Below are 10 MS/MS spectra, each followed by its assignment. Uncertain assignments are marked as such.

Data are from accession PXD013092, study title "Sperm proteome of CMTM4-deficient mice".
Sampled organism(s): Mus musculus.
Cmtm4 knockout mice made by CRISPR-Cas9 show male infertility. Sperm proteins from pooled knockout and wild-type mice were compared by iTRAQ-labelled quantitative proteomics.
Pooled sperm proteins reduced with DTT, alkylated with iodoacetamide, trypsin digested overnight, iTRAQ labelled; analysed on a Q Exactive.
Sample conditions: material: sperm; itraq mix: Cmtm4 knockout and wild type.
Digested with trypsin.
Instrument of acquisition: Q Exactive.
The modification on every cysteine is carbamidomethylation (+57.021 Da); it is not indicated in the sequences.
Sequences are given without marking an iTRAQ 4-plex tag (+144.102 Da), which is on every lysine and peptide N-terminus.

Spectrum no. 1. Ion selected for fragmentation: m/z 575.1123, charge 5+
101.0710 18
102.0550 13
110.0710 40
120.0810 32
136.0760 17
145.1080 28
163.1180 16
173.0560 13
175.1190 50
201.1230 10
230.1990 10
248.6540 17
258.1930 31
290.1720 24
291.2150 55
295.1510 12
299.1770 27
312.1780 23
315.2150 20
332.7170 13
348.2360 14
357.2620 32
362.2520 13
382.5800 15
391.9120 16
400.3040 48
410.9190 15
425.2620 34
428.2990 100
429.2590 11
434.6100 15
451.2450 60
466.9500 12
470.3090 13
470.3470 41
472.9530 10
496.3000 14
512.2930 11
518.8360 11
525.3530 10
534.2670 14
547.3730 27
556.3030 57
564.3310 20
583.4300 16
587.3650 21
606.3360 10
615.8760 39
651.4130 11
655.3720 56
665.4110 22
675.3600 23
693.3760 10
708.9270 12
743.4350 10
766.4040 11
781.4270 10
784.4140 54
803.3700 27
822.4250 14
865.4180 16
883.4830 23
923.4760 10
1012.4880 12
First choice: LVLLAERPHGVSSQGN(deam)GQVEVMLHR, probability 60%; else LVLLAERPHGVSSQGNGQ(deam)VEVMLHR, probability 15%; else LVLLAERPHGVSSQ(deam)GNGQVEVMLHR, probability 10%
Protein's organism: Mus musculus
Ions assigned (first sequence): 175.1190 -> y(1) | 312.1780 -> y(2) | 425.2620 -> y(3) | 556.3030 -> y(4) | 655.3720 -> y(5) | 784.4140 -> y(6) | 883.4830 -> y(7) | 258.1930 -> b(1) | 357.2620 -> b(2) | 470.3470 -> b(3) | 583.4300 -> b(4) | 470.3090 -> b(7)++ | 518.8360 -> b(8)++ | 587.3650 -> b(9)++ | 391.9120 -> b(9)+++ | 615.8760 -> b(10)++ | 410.9190 -> b(10)+++ | 665.4110 -> b(11)++ | 708.9270 -> b(12)++ | 472.9530 -> b(12)+++ | 295.1510 -> y(2)-NH3 | 766.4040 -> y(6)-H2O | 743.4350 -> b(13)-H2O++ | 230.1990 -> a(1) | 173.0560 -> int(GN(deam)) | 101.0710 -> Imm-Q | 102.0550 -> Imm-E | 110.0710 -> Imm-H | 145.1080 -> intact tag

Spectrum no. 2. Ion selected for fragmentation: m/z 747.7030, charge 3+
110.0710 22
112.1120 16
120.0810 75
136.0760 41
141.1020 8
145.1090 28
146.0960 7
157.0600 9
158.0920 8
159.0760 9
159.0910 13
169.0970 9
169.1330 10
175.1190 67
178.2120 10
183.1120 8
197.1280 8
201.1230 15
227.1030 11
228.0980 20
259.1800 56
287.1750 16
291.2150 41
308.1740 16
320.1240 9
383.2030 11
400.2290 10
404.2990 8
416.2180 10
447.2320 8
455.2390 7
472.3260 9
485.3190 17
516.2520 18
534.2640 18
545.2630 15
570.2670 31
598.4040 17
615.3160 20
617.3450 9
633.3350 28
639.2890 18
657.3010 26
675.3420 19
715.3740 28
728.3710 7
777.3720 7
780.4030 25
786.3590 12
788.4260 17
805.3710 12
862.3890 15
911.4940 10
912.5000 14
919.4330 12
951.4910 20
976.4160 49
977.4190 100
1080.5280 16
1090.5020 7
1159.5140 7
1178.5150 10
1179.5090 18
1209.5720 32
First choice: SSQSVFPALSGDFFTYADR isolated at M+2, probability 85%
Modified residues: only the fixed ones
Elemental formula: C99[13C]3H147N24[15N]O32
Protein's organism: Mus musculus
Ions assigned: 175.1190 -> y(1) | 919.4330 -> y(7) | 1178.5150 -> y(10) | 447.2320 -> b(3) | 534.2640 -> b(4) | 633.3350 -> b(5) | 780.4030 -> b(6) | 158.0920 -> y(1)-NH3 | 516.2520 -> b(4)-H2O | 615.3160 -> b(5)-H2O | 320.1240 -> int(GDF) | 120.0810 -> Imm-F | 136.0760 -> Imm-Y | 145.1090 -> intact tag | 1179.5090 -> y(10) isotope

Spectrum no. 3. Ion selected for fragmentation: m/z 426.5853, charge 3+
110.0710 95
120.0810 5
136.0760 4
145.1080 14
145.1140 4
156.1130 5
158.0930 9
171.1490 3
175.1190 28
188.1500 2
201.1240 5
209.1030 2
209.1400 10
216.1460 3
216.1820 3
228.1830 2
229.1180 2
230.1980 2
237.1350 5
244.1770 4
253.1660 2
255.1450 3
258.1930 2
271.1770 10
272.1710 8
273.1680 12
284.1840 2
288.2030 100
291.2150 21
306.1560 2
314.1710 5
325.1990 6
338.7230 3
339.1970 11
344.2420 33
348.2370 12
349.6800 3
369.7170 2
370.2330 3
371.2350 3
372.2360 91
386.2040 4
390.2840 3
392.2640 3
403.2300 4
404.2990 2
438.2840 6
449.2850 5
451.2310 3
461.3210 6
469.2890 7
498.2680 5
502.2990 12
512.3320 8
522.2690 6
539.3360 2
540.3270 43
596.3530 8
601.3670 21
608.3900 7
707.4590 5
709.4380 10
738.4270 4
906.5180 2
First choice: AGVPAHVVDLR, probability 99%
Modified residues: only the fixed ones
Elemental formula: C54[13C]3H96N17[15N]O15
Protein's organism: Mus musculus
Ions assigned: 175.1190 -> y(1) | 288.2030 -> y(2) | 403.2300 -> y(3) | 502.2990 -> y(4) | 601.3670 -> y(5) | 738.4270 -> y(6) | 369.7170 -> y(6)++ | 906.5180 -> y(8) | 216.1460 -> b(1) | 273.1680 -> b(2) | 372.2360 -> b(3) | 469.2890 -> b(4) | 540.3270 -> b(5) | 339.1970 -> b(6)++ | 158.0930 -> y(1)-NH3 | 271.1770 -> y(2)-NH3 | 386.2040 -> y(3)-NH3 | 188.1500 -> a(1) | 344.2420 -> a(3) | 512.3320 -> a(5) | 201.1240 -> int(DL-CO) | 209.1030 -> int(AH) | 209.1400 -> int(HV-CO) | 229.1180 -> int(DL) | 237.1350 -> int(HV) | 306.1560 -> int(PAH) | 314.1710 -> int(VVD) | 451.2310 -> int(HVVD) | 110.0710 -> Imm-H | 145.1080 -> intact tag

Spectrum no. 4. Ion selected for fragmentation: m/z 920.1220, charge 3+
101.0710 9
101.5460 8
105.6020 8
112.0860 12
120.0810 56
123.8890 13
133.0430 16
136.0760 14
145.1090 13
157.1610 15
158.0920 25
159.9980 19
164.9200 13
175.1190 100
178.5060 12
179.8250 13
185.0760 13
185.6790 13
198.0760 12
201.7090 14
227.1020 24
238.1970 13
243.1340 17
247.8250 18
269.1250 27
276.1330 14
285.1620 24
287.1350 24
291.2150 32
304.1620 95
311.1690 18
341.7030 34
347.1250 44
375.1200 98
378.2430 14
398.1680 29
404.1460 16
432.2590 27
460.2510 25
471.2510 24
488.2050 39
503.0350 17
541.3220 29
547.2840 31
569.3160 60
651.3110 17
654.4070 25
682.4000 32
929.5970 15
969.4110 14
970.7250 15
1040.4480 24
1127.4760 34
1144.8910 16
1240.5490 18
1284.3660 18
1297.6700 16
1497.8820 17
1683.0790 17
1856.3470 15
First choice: SSLHLMQTSFQLLSASACPEYSR isolated at M+1, probability 90%
Modified residues: only the fixed ones
Elemental formula: C116[13C]3H189N32[15N]O38S2
Protein's organism: Mus musculus
Ions assigned: 175.1190 -> y(1) | 651.3110 -> y(5) | 969.4110 -> y(8) | 1040.4480 -> y(9) | 1127.4760 -> y(10) | 1240.5490 -> y(11) | 432.2590 -> b(3) | 569.3160 -> b(4) | 285.1620 -> b(4)++ | 682.4000 -> b(5) | 341.7030 -> b(5)++ | 471.2510 -> b(7)++ | 158.0920 -> y(1)-NH3 | 541.3220 -> a(4) | 654.4070 -> a(5) | 101.0710 -> Imm-Q | 112.0860 -> Imm-R-NH3 | 120.0810 -> Imm-F | 133.0430 -> Imm-C(cam) | 136.0760 -> Imm-Y | 145.1090 -> intact tag

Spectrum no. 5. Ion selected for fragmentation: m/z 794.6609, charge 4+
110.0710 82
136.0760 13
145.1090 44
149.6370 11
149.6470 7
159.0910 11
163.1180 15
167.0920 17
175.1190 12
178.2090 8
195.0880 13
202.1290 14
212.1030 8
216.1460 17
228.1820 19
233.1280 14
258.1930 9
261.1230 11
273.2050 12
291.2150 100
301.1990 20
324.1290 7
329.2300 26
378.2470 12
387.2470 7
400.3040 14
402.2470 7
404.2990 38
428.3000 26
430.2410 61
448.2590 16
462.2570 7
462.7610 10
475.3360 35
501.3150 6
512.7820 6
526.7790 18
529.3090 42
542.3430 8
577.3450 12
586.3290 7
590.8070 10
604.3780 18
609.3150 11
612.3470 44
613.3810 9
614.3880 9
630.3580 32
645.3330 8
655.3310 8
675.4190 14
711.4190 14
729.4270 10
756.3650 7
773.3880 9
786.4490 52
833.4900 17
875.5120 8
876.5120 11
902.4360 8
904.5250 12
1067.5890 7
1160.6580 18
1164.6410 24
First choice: GVEVTVGHEQEEGGKWPYAGTAEAIK isolated at M+1, probability 85%
Modified residues: only the fixed ones
Elemental formula: C133[13C]9H220N35[15N]3O44
Ions assigned: 291.2150 -> y(1) | 404.2990 -> y(2) | 475.3360 -> y(3) | 604.3780 -> y(4) | 675.4190 -> y(5) | 833.4900 -> y(7) | 904.5250 -> y(8) | 1067.5890 -> y(9) | 1164.6410 -> y(10) | 202.1290 -> b(1) | 301.1990 -> b(2) | 430.2410 -> b(3) | 529.3090 -> b(4) | 630.3580 -> b(5) | 729.4270 -> b(6) | 786.4490 -> b(7) | 462.2570 -> b(8)++ | 526.7790 -> b(9)++ | 590.8070 -> b(10)++ | 655.3310 -> b(11)++ | 612.3470 -> b(5)-H2O | 711.4190 -> b(6)-H2O | 273.2050 -> a(2) | 402.2470 -> a(3) | 501.3150 -> a(4) | 167.0920 -> int(GH-CO) | 195.0880 -> int(GH) | 233.1280 -> int(PY-CO) | 261.1230 -> int(PY) | 324.1290 -> int(GHE) | 387.2470 -> int(GGK) | 110.0710 -> Imm-H | 136.0760 -> Imm-Y | 159.0910 -> Imm-W | 145.1090 -> intact tag | 462.7610 -> b(8)++ isotope

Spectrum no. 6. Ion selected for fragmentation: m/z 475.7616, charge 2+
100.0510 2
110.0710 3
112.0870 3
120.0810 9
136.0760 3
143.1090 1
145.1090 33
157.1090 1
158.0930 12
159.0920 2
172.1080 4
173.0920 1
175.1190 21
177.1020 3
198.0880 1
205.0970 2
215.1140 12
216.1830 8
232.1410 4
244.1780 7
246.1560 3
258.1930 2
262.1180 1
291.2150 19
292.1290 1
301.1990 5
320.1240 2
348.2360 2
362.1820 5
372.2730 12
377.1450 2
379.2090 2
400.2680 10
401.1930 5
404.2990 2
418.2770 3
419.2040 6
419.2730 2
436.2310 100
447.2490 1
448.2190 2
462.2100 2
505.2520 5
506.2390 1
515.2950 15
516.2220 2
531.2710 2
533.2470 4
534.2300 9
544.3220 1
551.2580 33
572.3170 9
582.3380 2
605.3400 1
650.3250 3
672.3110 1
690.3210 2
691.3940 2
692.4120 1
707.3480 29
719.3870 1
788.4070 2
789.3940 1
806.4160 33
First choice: VGVN(deam)GFGR, probability 99%
Modified residues: deamidation on N4
Elemental formula: C39[13C]3H67N12[15N]O12
Ions assigned: 175.1190 -> y(1) | 232.1410 -> y(2) | 379.2090 -> y(3) | 436.2310 -> y(4) | 551.2580 -> y(5) | 650.3250 -> y(6) | 707.3480 -> y(7) | 244.1780 -> b(1) | 301.1990 -> b(2) | 400.2680 -> b(3) | 515.2950 -> b(4) | 572.3170 -> b(5) | 719.3870 -> b(6) | 157.1090 -> y(1)-H2O | 158.0930 -> y(1)-NH3 | 215.1140 -> y(2)-NH3 | 362.1820 -> y(3)-NH3 | 419.2040 -> y(4)-NH3 | 534.2300 -> y(5)-NH3 | 690.3210 -> y(7)-NH3 | 216.1830 -> a(1) | 372.2730 -> a(3) | 544.3220 -> a(5) | 691.3940 -> a(6) | 177.1020 -> int(GF-CO) | 205.0970 -> int(GF) | 262.1180 -> int(GFG) | 320.1240 -> int(N(deam)GF) | 377.1450 -> int(N(deam)GFG) | 112.0870 -> Imm-R-NH3 | 120.0810 -> Imm-F | 145.1090 -> intact tag

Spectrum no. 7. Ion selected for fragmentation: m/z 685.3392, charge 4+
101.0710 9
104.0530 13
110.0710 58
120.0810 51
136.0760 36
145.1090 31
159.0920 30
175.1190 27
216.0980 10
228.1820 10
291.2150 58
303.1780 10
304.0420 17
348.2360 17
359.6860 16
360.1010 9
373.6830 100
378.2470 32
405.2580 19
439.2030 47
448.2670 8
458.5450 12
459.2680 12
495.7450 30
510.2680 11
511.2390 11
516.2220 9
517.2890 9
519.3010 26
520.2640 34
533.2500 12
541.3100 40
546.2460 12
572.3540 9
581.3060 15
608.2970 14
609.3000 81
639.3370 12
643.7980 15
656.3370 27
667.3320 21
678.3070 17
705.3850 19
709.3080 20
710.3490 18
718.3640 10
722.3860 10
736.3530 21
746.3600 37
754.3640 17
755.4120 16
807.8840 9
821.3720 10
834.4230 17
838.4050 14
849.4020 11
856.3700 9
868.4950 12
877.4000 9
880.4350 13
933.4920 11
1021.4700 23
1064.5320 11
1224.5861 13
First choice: ERESPYDHQSLQTALQEAFTSR isolated at M+1, probability 90%
Modified residues: only the fixed ones
Elemental formula: C114[13C]3H181N34[15N]O41
Protein's organism: Mus musculus
Ions assigned: 175.1190 -> y(1) | 510.2680 -> y(4) | 581.3060 -> y(5) | 710.3490 -> y(6) | 838.4050 -> y(7) | 1021.4700 -> b(7) | 511.2390 -> b(7)++ | 643.7980 -> b(9)++ | 458.5450 -> b(10)+++ | 807.8840 -> b(12)++ | 821.3720 -> y(7)-NH3 | 678.3070 -> b(10)-H2O++ | 849.4020 -> b(13)-H2O++ | 101.0710 -> Imm-Q | 110.0710 -> Imm-H | 120.0810 -> Imm-F | 136.0760 -> Imm-Y | 145.1090 -> intact tag

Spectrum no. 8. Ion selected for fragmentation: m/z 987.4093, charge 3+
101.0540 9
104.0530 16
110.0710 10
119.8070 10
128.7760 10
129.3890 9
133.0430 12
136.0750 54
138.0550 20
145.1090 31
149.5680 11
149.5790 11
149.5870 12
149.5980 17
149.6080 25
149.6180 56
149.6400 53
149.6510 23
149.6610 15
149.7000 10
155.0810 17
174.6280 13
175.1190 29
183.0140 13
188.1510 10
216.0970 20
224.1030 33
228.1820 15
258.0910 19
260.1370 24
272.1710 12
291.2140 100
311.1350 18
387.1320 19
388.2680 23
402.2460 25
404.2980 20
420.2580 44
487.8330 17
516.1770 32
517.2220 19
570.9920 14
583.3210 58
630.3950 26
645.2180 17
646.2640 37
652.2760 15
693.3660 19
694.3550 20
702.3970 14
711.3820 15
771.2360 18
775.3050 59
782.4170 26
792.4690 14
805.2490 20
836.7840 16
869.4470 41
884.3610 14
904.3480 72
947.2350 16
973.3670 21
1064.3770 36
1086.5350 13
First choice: DPCEEECPGSSMGYMSQSAQYEK isolated at M+2, probability 98%
Modified residues: only the fixed ones
Elemental formula: C115[13C]6H184N30[15N]2O46S4
Ions assigned: 291.2140 -> y(1) | 420.2580 -> y(2) | 583.3210 -> y(3) | 711.3820 -> y(4) | 782.4170 -> y(5) | 869.4470 -> y(6) | 260.1370 -> b(1) | 517.2220 -> b(3) | 646.2640 -> b(4) | 775.3050 -> b(5) | 904.3480 -> b(6) | 1064.3770 -> b(7) | 402.2460 -> y(2)-H2O | 693.3660 -> y(4)-H2O | 694.3550 -> y(4)-NH3 | 155.0810 -> int(PG) | 216.0970 -> int(SQ) | 258.0910 -> int(PC) | 387.1320 -> int(PCE) | 516.1770 -> int(PCEE) | 645.2180 -> int(PCEEE) | 805.2490 -> int(PCEEEC) | 104.0530 -> Imm-M | 133.0430 -> Imm-C(cam) | 136.0750 -> Imm-Y | 145.1090 -> intact tag

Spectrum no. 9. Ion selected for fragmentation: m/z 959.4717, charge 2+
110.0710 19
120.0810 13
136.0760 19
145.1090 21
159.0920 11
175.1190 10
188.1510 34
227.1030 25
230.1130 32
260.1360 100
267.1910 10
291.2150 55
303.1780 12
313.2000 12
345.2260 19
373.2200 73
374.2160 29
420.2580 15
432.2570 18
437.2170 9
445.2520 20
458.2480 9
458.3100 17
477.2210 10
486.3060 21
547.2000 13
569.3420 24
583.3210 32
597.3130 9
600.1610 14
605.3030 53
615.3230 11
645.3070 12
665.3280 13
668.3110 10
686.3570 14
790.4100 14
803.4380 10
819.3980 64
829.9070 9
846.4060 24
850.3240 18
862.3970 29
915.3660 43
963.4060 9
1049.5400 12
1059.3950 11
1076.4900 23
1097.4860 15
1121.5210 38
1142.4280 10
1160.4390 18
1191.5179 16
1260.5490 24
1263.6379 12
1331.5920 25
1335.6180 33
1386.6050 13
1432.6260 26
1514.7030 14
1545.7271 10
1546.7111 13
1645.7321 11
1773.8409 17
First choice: DLLTAYYDVDYEK with a sodium ion in place of a proton (+21.982 Da) (unlocalised), probability 90%
Protein's organism: Mus musculus
Ions assigned: 291.2150 -> y(1) | 420.2580 -> y(2) | 583.3210 -> y(3) | 819.3980 -> y(5) | 1097.4860 -> y(7) | 1260.5490 -> y(8) | 1331.5920 -> y(9) | 1432.6260 -> y(10) | 1545.7271 -> y(11) | 829.9070 -> y(12)++ | 260.1360 -> b(1) | 373.2200 -> b(2) | 486.3060 -> b(3) | 1335.6180 -> b(10) | 569.3420 -> b(4)-H2O | 803.4380 -> b(6)-H2O | 345.2260 -> a(2) | 458.3100 -> a(3) | 136.0760 -> Imm-Y | 145.1090 -> intact tag

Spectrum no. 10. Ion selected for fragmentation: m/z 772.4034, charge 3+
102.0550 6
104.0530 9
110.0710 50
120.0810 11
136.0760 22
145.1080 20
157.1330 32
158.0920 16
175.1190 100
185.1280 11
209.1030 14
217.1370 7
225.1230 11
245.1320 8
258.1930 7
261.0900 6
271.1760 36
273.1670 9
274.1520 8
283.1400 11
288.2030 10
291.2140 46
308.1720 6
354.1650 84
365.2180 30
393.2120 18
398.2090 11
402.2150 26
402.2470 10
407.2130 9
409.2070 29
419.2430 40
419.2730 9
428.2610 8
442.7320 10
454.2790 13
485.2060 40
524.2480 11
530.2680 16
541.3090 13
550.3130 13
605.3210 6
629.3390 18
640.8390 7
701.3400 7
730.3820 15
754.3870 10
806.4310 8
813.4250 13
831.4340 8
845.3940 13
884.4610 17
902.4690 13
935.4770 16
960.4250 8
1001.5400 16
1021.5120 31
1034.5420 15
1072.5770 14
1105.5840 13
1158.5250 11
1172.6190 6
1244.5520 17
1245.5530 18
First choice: QEQVTTAVAHAVEQQMQK isolated at M+1, probability 99%
Modified residues: only the fixed ones
Elemental formula: C92[13C]6H164N28[15N]2O32S
Protein's organism: Mus musculus
Ions assigned: 291.2140 -> y(1) | 419.2730 -> y(2) | 550.3130 -> y(3) | 806.4310 -> y(5) | 935.4770 -> y(6) | 1034.5420 -> y(7) | 1105.5840 -> y(8) | 273.1670 -> b(1) | 402.2150 -> b(2) | 530.2680 -> b(3) | 629.3390 -> b(4) | 730.3820 -> b(5) | 831.4340 -> b(6) | 902.4690 -> b(7) | 1001.5400 -> b(8) | 1072.5770 -> b(9) | 605.3210 -> b(10)++ | 640.8390 -> b(11)++ | 402.2470 -> y(2)-NH3 | 813.4250 -> b(6)-H2O | 884.4610 -> b(7)-H2O | 308.1720 -> int(VAH) | 102.0550 -> Imm-E | 104.0530 -> Imm-M | 110.0710 -> Imm-H | 145.1080 -> intact tag